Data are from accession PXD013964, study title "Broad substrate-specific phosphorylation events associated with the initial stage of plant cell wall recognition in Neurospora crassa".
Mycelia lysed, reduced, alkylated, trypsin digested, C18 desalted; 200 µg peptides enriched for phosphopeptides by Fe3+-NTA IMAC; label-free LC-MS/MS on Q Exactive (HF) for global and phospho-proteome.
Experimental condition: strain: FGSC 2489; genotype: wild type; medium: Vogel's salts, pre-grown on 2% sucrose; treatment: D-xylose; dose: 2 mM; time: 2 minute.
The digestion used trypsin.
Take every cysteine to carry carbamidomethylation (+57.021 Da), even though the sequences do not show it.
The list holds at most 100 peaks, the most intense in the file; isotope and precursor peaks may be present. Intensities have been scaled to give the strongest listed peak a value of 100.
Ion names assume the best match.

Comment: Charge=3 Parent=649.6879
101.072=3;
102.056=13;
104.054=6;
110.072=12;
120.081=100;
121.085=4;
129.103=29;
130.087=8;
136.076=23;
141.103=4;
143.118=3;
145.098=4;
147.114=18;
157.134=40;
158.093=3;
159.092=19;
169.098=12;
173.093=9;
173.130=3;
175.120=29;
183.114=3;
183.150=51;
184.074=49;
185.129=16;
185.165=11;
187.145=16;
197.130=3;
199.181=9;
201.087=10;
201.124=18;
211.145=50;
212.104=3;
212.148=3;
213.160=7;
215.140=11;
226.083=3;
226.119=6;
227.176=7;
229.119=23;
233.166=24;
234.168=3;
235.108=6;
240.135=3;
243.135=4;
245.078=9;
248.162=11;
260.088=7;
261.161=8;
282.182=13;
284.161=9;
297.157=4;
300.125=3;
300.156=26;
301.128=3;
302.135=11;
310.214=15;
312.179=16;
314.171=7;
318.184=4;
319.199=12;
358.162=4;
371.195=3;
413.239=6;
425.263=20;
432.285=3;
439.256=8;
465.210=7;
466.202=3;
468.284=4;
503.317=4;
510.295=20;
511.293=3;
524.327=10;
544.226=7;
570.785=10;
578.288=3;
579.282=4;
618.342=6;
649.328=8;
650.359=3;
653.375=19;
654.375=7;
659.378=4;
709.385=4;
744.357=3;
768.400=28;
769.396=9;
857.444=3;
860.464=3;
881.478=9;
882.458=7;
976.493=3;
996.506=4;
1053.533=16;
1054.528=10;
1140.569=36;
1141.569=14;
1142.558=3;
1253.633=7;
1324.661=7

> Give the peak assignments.
102.056: immonium E, 110.072: immonium H, 157.134: a2, 158.093: y1-NH3, 175.120: y1, 185.129: b2, 260.088: int SGD, 282.182: b3, 300.156: int VEA, 310.214: int PLV, 312.179: y2, 314.171: int EAI, 318.184: y5-H2O^2, 358.162: int LDE, 413.239: int LVEA, 425.263: y3, 439.256: int PLVE, 510.295: int PLVEA, 524.327: y4, 570.785: y10^2, 653.375: y5, 654.375: y5 iso1, 768.400: y6, 881.478: y7, 996.506: y8, 1053.533: y9, 1054.528: y9 iso1, 1140.569: y10, 1141.569: y10 iso1, 1253.633: y11

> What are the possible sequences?
* ALPLVEAISGDLDEVLHR (firm)

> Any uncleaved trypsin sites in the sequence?
The peptide contains none.

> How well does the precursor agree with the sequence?
The expected m/z is 649.6897, making the error -2.8 ppm.

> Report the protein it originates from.
Dynein heavy chain, cytoplasmic (ro-1, P45443), residues 410 to 427.